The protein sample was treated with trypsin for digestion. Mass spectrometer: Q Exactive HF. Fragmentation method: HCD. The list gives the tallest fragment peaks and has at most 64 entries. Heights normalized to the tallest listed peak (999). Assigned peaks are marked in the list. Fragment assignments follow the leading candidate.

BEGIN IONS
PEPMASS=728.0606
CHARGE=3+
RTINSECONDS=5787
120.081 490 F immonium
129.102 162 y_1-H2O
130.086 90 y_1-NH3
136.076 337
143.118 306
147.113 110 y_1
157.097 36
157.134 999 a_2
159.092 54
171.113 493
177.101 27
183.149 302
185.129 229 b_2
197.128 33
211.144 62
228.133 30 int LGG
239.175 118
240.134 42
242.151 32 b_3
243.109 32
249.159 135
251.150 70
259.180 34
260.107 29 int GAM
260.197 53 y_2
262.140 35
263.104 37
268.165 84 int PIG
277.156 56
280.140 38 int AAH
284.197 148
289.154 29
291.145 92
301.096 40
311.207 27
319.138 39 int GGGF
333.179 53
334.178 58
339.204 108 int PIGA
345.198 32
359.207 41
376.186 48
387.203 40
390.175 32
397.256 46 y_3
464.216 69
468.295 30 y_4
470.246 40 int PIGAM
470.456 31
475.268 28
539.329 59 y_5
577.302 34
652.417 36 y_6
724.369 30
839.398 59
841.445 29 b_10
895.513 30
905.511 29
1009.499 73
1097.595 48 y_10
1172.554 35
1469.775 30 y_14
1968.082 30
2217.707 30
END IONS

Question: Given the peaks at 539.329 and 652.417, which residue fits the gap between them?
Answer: The gap amounts to 113.088; the matching residue is leucine or isoleucine (L/I) at residue mass 113.084.

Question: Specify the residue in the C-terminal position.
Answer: Lysine, symbol K.

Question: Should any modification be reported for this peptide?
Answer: No, none.

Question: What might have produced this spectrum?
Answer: ALGGGFPIGAMLTTNEIAAHLK (firm)

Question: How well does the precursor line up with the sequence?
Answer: Theory gives m/z 728.0611; the error is then -0.8 ppm.